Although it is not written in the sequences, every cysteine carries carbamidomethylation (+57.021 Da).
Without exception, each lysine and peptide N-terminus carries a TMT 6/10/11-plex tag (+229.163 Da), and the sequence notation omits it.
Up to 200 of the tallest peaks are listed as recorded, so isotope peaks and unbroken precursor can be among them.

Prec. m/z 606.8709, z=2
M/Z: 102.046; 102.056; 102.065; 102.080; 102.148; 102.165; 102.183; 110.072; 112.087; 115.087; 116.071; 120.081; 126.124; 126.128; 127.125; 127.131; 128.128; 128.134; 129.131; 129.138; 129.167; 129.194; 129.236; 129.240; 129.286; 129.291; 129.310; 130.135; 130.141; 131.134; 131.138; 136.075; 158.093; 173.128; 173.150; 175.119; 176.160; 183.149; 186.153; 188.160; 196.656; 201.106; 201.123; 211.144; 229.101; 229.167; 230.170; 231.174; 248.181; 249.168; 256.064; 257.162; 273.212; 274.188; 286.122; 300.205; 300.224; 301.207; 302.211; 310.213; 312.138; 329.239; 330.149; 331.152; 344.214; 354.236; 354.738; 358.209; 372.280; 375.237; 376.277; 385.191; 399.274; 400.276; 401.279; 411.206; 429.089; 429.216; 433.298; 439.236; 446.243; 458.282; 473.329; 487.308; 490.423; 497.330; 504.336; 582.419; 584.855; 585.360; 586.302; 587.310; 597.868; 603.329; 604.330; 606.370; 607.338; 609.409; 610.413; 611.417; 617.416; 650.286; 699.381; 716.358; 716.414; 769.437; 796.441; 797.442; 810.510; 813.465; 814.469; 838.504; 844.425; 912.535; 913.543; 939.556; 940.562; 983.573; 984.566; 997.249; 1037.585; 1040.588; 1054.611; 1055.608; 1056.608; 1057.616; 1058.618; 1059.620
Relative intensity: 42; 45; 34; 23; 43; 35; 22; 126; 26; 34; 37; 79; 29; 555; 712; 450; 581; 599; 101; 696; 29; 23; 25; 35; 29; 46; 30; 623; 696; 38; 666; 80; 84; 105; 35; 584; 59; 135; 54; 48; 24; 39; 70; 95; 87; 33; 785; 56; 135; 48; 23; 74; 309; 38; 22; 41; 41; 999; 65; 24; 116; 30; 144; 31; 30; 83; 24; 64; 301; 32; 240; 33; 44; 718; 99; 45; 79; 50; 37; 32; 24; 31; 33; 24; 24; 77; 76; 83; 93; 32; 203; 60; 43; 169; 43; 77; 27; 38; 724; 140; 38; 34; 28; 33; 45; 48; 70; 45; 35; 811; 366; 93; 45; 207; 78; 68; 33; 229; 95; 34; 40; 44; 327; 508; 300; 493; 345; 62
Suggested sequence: AVPLPMTVR
Confidence: near certain
Other possibilities: none found
Mods: only the fixed ones; Molecular formula: C52[13C]4H98N13[15N]O13S; Calculated monoisotopic mass: 1211.7263 Da; Precursor mass error: +0.8 ppm; Share of listed intensity explained: 73%; Backbone bonds with an ion: 7 of 8; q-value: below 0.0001
Assignments: 175.12 = y1, 274.19 = y2, 375.24 = y3, 603.33 = y5, 716.41 = y6, 813.47 = y7, 912.54 = y8, 301.21 = b1, 400.28 = b2, 497.33 = b3, 610.41 = b4, 838.50 = b6, 939.56 = b7, 158.09 = y1-17, 257.16 = y2-17, 358.21 = y3-17, 586.30 = y5-17, 699.38 = y6-17, 796.44 = y7-17, 273.21 = a1, 372.28 = a2, 582.42 = a4, 810.51 = a6, 597.87 = p-18(2+), 173.13 = int(TV-28), 183.15 = int(PL-28), 201.11 = int(PM-28), 201.12 = int(TV), 211.14 = int(PL), 229.10 = int(PM), 310.21 = int(VPL), 312.14 = int(PMT-18), 330.15 = int(PMT), 429.22 = int(PMTV), 439.24 = int(PLPM), 112.09 = Imm-R-17, 230.17 = whole tag, 126.12 = tag reporter, 126.13 = tag reporter, 127.13 = tag reporter, 127.13 = tag reporter, 128.13 = tag reporter, 128.13 = tag reporter, 129.13 = tag reporter, 129.14 = tag reporter, 130.14 = tag reporter, 130.14 = tag reporter, 131.13 = tag reporter, 131.14 = tag reporter, 231.17 = whole tag+i, 302.21 = b1+i, 331.15 = int(PMT)+i, 401.28 = b2+i, 587.31 = y5-17+i, 604.33 = y5+i, 611.42 = b4+i, 797.44 = y7-17+i, 814.47 = y7+i, 913.54 = y8+i, 940.56 = b7+i

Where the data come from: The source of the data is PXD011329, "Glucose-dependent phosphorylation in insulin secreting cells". Origin (species): Rattus norvegicus. Sample details: strain: INS-1E; material: cell lysate; medium: Krebs-Ringer bicarbonate HEPES buffer; multiplexed conditions: high glucose 16.7 mM and low glucose 2.5 mM at 5, 30 and 60 min. Digested with trypsin. Mass spectrometer: LTQ Orbitrap Elite.